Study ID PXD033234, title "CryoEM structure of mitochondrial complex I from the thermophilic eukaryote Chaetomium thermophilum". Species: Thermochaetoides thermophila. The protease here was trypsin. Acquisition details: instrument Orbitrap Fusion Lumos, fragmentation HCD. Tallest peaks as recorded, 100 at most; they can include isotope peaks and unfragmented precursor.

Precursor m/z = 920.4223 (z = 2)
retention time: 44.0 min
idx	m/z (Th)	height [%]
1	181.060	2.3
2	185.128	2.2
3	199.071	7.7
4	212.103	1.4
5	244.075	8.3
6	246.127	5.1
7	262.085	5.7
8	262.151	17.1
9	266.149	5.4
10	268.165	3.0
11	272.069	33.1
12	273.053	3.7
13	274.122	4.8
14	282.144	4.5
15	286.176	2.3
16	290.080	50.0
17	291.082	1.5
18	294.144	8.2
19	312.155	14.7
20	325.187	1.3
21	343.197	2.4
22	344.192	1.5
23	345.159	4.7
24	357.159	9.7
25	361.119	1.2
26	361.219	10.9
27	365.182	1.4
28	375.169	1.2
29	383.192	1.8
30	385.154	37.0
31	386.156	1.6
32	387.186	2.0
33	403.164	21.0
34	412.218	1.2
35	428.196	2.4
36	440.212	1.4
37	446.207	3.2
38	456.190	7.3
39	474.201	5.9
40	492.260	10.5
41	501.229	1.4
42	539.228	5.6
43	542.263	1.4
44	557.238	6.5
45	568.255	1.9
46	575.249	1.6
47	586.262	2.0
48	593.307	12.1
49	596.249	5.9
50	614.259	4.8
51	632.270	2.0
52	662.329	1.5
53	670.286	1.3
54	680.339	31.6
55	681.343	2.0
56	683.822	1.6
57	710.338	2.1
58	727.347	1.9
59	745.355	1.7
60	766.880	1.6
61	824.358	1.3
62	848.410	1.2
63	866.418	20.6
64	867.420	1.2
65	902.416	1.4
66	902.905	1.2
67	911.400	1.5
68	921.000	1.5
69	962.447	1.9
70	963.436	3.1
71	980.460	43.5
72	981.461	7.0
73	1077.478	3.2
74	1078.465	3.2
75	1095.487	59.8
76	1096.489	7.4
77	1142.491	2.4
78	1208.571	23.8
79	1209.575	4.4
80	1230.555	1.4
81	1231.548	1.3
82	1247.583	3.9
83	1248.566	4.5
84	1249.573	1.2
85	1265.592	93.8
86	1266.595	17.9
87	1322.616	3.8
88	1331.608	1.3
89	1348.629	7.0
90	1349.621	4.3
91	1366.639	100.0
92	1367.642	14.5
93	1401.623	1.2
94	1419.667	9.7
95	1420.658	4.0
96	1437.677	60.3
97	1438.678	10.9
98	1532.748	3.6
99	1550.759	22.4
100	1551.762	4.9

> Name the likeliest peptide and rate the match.
EC(+57.02)LATGLDNWSTMVSR - near certain, 99%

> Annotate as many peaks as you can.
[(262.15, "y2"), (361.22, "y3"), (492.26, "y4"), (593.31, "y5"), (680.34, "y6"), (866.42, "y7"), (980.46, "y8"), (1095.49, "y9"), (1208.57, "y10"), (1265.59, "y11"), (1366.64, "y12"), (683.82, "y12++"), (1437.68, "y13"), (1550.76, "y14"), (290.08, "b2"), (403.16, "b3"), (474.20, "b4"), (575.25, "b5"), (632.27, "b6"), (745.36, "b7"), (344.19, "y3-NH3"), (662.33, "y6-H2O"), (848.41, "y7-H2O"), (962.45, "y8-H2O"), (963.44, "y8-NH3"), (1077.48, "y9-H2O"), (1078.47, "y9-NH3"), (1247.58, "y11-H2O"), (1248.57, "y11-NH3"), (1348.63, "y12-H2O"), (1419.67, "y13-H2O"), (710.34, "y13-H2O++"), (1532.75, "y14-H2O"), (766.88, "y14-H2O++"), (272.07, "b2-H2O"), (385.15, "b3-H2O"), (456.19, "b4-H2O"), (557.24, "b5-H2O"), (614.26, "b6-H2O"), (727.35, "b7-H2O"), (1142.49, "b10-H2O"), (262.09, "a2"), (375.17, "a3"), (446.21, "a4"), (185.13, "internal LA"), (246.13, "internal C(+57.02)L-CO"), (268.17, "internal LAT-H2O"), (274.12, "internal C(+57.02)L"), (286.18, "internal LAT"), (343.20, "internal LATG"), (345.16, "internal C(+57.02)LA"), (387.19, "internal TGLD"), (291.08, "b2 iso1"), (386.16, "b3-H2O iso1"), (681.34, "y6 iso1"), (867.42, "y7 iso1"), (981.46, "y8 iso1"), (1096.49, "y9 iso1"), (1209.58, "y10 iso1"), (1249.57, "y11-NH3 iso1"), (1266.60, "y11 iso1"), (1367.64, "y12 iso1"), (1420.66, "y13-H2O iso1"), (1438.68, "y13 iso1"), (1551.76, "y14 iso1")]

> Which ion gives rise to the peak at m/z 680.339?
m/z 680.339, ion y6, the last 6 residues (STMVSR), charge 1+.

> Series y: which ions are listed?
y2, y3, y4, y5, y6, y7, y8, y9, y10, y11, y12, y13 and y14.